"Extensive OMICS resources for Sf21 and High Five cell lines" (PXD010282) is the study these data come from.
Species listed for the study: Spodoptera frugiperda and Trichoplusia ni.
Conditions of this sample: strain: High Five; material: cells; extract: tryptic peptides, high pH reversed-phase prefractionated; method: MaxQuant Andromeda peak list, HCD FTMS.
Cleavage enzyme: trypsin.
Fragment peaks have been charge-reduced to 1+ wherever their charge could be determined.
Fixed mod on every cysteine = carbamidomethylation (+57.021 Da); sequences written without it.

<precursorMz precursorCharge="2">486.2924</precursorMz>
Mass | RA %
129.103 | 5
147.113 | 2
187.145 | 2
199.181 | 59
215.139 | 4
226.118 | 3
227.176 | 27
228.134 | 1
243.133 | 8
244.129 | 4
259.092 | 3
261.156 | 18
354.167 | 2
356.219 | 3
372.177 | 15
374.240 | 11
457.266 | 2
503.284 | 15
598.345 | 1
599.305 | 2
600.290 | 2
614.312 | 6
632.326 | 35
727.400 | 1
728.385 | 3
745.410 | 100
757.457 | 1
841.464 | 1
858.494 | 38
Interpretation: ILIEELNK
ID confidence: 65%
Could also be: ILLEELNK 35%
Observed mass: 970.570 Da
Identified fragments (best match):
745.410 y6+
199.181 a2+
858.494 y7+
632.326 y5+
227.176 b2+
261.156 y2+
503.284 y4+
372.177 int. IEE
374.240 y3+
243.133 int. IE
614.312 y5-H2O+
129.103 y1-H2O+
215.139 int. IE-CO
244.129 y2-NH3+
728.385 y6-NH3+
259.092 int. EE
356.219 int. LIE
147.113 y1+
354.167 int. IEE-H2O
598.345 b5+
228.134 int. LN
727.400 y6-H2O+
841.464 y7-NH3+